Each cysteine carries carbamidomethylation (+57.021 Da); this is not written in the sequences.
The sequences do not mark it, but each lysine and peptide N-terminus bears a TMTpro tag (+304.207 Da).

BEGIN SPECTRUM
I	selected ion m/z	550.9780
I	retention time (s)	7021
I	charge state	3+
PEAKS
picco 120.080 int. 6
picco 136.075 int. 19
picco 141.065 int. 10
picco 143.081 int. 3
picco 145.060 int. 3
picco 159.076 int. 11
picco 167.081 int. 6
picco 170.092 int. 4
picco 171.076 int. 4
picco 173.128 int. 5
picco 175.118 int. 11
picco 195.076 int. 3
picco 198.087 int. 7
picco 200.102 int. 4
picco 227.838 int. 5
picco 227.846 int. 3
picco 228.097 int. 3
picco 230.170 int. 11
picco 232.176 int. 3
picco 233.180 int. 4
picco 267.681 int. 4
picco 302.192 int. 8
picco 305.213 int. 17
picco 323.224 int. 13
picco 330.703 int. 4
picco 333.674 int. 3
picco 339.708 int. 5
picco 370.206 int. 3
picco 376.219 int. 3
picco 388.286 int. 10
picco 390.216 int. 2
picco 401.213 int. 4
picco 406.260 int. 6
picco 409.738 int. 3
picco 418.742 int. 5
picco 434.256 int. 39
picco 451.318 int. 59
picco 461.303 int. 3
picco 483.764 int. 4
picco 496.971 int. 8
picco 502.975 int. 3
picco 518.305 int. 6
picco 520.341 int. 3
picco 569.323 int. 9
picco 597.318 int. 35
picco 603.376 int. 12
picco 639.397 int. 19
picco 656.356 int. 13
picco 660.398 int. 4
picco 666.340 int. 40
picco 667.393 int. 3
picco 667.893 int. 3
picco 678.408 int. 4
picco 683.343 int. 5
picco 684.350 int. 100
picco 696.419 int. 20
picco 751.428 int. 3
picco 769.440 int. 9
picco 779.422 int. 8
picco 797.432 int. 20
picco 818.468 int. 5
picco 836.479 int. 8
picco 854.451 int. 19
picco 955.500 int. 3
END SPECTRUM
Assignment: EYSIGTGSTK
Est. probability: 0.99
Also possible: none close
PTMs: only the fixed ones; Calculated mass: 1649.9121 Da; Precursor error: +0.0 ppm; Share of listed intensity explained: 71%; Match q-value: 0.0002; From protein: Interferon-induced, double-stranded RNA-activated protein kinase (EIF2AK2, P19525); Taxon: Homo sapiens; Residues whose order the peaks leave open: S8-T9
Fragment matches: 684.350 (b3+), 451.318 (y1+), 666.340 (b3-H2O+), 434.256 (b1+), 597.318 (b2+), 696.419 (y4+), 797.432 (b4+), 136.075 (imm Y), 639.397 (y3+), 854.451 (b5+), 305.213 (tag ion), 656.356 (a3+), 159.076 (int. GT), 141.065 (int. GT-H2O), 769.440 (a4+), 569.323 (a2+), 836.479 (y6-H2O+), 779.422 (b4-H2O+), 406.260 (a1+), 418.742 (y6-H2O++), 339.708 (y4-H2O++), 678.408 (y4-H2O+), 267.681 (y2-H2O++), 955.500 (b6+), 145.060 (int. GS)

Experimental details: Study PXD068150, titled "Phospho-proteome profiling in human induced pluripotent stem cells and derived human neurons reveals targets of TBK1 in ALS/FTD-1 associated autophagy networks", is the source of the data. This one is from Homo sapiens. The enzyme used for digestion was trypsin. Tandem mass spectra were obtained by HCD.